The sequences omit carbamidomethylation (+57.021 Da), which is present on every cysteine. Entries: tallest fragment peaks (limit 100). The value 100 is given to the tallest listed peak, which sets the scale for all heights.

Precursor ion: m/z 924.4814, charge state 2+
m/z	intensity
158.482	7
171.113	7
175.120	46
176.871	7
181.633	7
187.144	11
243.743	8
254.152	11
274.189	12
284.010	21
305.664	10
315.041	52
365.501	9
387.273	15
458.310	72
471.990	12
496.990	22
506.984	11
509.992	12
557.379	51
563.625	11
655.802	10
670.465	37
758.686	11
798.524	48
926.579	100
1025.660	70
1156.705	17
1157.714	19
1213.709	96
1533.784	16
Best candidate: [Acetyl]-TLCSMGMVQQLVALVR, 0.99
Chemical formula: C78H138N22O23S3; Monoisotopic mass: 1846.9467 Da; Mass error: +0.8 ppm; Protein match: Hsp70-binding protein 1 (HSPBP1, Q9NZL4); Protein positions: 267-282; Taxon: Homo sapiens; Order not shown by the fragments: T1-M5
Fragment ions: y8 = 926.579 | y11 = 1213.709 | y4 = 458.310 | y9 = 1025.660 | y5 = 557.379 | y7 = 798.524 | y1 = 175.120 | y6 = 670.465 | y10+i = 1157.714 | y10 = 1156.705 | y3 = 387.273 | y2 = 274.189 | int. VA = 171.113

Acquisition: Species of origin: Homo sapiens. The fragments were produced by HCD.